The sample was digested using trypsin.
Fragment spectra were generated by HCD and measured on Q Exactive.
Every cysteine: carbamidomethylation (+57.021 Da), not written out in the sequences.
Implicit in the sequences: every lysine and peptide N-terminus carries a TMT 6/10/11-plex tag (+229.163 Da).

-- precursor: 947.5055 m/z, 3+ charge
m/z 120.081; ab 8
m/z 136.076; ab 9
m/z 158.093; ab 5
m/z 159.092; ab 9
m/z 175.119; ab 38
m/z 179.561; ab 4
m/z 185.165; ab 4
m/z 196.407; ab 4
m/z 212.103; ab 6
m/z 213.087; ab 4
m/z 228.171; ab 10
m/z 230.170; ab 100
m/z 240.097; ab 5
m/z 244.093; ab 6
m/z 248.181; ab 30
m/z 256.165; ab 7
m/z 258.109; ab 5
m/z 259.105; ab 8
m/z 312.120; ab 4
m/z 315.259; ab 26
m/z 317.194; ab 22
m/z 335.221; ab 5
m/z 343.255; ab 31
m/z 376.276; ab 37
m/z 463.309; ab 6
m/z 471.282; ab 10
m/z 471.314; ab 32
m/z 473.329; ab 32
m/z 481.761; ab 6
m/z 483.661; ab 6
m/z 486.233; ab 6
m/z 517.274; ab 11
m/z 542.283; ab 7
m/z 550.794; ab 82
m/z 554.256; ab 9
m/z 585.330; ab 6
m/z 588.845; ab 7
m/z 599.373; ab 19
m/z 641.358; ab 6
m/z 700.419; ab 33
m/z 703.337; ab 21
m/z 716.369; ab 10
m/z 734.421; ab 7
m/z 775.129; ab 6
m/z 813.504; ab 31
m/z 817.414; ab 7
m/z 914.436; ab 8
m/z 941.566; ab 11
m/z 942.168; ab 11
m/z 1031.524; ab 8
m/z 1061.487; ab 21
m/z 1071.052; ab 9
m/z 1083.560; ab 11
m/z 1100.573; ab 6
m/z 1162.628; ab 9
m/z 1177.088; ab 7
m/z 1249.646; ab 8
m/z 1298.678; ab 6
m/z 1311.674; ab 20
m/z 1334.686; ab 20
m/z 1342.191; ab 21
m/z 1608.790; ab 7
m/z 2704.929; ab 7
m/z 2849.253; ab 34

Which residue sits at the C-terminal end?
Arginine (R)

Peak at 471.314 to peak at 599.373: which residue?
Here the gap is 128.059, a match for glutamine (Q) with its residue mass of 128.059.

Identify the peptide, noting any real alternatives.
LQQTLQQEQSVLDQLRGEAEAAR (confident, 99%)

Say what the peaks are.
175.12 y1 +R; 317.19 y3 +AA; 517.27 y5 +AE; 703.34 y7 +GE; 1100.57 y10 +QLR; 550.79 y10++; 1071.05 y19++; 1249.65 y22++ +QQT; 343.26 b1 +L; 471.31 b2 +Q; 599.37 b3 +Q; 700.42 b4 +T; 813.50 b5 +L; 941.57 b6 +Q; 1162.63 b18++; 158.09 y1-NH3; 1083.56 y10-NH3; 542.28 y10-NH3++; 1311.67 y12-NH3; 1177.09 y21-NH3++; 315.26 a1; 240.10 internal QE-H2O; 244.09 internal DQ; 258.11 internal QE; 230.17 whole tag

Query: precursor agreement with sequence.
The theoretical m/z is 947.5070, which gives an error of -1.6 ppm.

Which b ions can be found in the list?
b1, b2, b3, b4, b5, b6 and b18.

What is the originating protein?
Plectin (PLEC, Q15149), residues 2202 to 2224.

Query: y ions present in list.
y1, y3, y5, y7, y10, y19 and y22.